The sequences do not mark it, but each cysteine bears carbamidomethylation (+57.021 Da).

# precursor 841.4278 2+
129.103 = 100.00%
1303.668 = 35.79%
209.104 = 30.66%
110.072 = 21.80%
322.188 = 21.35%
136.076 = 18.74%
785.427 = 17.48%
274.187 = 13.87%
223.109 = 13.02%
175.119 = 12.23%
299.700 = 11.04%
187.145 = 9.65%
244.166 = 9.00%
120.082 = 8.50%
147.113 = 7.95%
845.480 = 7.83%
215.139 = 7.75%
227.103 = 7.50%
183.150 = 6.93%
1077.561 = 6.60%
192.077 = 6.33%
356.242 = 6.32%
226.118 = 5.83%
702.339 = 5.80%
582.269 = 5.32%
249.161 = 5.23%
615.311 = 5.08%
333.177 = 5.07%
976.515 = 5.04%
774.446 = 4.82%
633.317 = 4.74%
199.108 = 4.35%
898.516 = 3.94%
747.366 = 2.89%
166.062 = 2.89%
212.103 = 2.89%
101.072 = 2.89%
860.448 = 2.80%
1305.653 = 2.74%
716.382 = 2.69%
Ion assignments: 136.08 immonium Y, 175.12 y1, 223.11 a2, 716.38 y13^2, 774.45 y7, 845.48 y8, 976.52 y9, 1077.56 y10, 1303.67 y12
Call: SYKPETMASATNILR
Match confidence: secure
Chemical formula: C72H120N20O24S; Theoretical neutral mass: 1680.8505 Da; Matched intensity: 23%

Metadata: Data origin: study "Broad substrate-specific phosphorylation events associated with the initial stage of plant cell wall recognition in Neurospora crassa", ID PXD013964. The sample under study is from Neurospora crassa. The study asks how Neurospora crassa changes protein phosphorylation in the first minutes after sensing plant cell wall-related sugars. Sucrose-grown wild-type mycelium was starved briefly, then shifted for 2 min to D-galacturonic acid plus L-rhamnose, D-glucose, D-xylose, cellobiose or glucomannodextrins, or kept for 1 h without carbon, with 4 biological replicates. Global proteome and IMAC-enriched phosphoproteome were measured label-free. Recorded for this sample: strain: FGSC 2489; genotype: wild type; medium: Vogel's salts, pre-grown on 2% sucrose; treatment: cellobiose; dose: 0.5%; time: 2 minute. Proteolytic enzyme: trypsin. Instrument of acquisition: Q Exactive.